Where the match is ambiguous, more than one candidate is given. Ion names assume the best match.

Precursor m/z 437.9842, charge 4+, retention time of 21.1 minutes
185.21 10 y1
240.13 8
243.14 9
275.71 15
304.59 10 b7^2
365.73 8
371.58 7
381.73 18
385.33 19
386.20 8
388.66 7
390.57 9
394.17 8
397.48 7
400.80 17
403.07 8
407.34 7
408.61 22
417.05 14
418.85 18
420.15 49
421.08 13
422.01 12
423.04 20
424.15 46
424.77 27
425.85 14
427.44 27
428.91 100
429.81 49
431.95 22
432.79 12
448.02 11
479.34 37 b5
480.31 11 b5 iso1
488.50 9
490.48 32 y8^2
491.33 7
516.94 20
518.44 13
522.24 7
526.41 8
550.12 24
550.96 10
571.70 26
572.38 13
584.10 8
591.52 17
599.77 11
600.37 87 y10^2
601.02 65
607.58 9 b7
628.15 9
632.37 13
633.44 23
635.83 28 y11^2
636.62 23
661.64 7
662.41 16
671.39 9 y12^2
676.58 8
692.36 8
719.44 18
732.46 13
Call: K[+8.0142]SLAAAGYDVEK[+8.0142]NNSR[+10.0083] [99%]
Error: +0.8 ppm | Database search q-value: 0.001 | Protein match: Histone H1.1 (H1-1, P43275) | Location: 66-81 | Measured neutral mass: 1747.908 Da | Order not shown by the fragments: K1-A4, D9-S15

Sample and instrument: Taxon: Mus musculus. The protease here was trypsin. Instrument: Orbitrap Fusion (fragmentation by CID). Fragment tolerance: 0.5 m/z.